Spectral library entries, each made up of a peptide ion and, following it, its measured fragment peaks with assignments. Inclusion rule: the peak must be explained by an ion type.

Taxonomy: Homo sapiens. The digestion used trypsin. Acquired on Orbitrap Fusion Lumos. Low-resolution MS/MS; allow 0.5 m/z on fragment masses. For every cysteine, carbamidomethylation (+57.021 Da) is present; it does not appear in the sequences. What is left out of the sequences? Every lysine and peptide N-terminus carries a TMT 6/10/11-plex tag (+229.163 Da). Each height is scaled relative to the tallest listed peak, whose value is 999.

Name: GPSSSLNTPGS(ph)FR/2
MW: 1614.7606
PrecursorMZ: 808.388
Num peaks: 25
287.19 105 b(1)
305.17 23 y(2)-17
322.14 111 y(2)
471.44 52 b(3)
528.27 197 y(4)-18
545.28 334 y(5)-98
558.30 77 b(4)
627.54 41 b(5)-18
643.38 187 y(5)
645.38 155 b(5)
744.41 493 y(6)
799.47 999 parent-18^2+
858.20 38 y(7)
872.45 285 b(7)
945.51 76 a(8)
955.46 87 b(8)-18
960.57 48 y(9)-98
973.53 550 b(8)
974.47 33 b(8) M+1
1047.67 54 y(10)-98
1070.65 35 b(9)
1134.49 24 y(11)-98
1196.67 180 b(11)-98
1231.63 162 y(12)-98
1343.74 149 b(12)-98
Certainty: 99%

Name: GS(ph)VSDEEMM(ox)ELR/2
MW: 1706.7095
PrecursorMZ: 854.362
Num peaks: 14
288.26 301 y(2)
356.36 477 b(2)-98
454.31 142 b(2)
455.36 539 b(3)-98
657.50 927 b(5)-98
695.40 380 y(5)
755.49 618 b(5)
845.38 848 parent-18^2+
915.48 300 b(7)-98
953.42 999 y(7)
1013.49 211 b(7)
1046.48 137 b(8)-98
1155.58 466 y(9)
1254.49 478 y(10)
Certainty: 95%

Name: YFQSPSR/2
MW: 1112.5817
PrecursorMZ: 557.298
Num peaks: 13
175.23 23 y(1)
245.22 22 y(2)-17
262.25 14 y(2)
342.23 73 y(3)-17
359.13 26 y(3)
365.30 26 a(1)
393.24 71 b(1)
429.38 53 y(4)-17
548.42 999 parent-18^2+
668.56 94 b(3)
721.52 85 y(6)
755.40 179 b(4)
939.55 55 b(6)
Certainty: 99%

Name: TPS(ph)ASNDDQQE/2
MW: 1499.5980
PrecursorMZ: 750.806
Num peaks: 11
258.20 52 y(2)-18
276.24 77 y(2)
331.15 182 b(1)
568.43 87 b(4)-98
741.89 999 parent-18^2+
835.45 81 y(7)
867.52 97 b(6)
1072.38 40 y(10)-98
1127.59 83 b(9)-98
1170.46 119 y(10)
1225.47 201 b(9)
Certainty: 85%
Close rivals: TPSAS(ph)NDDQQE [10%]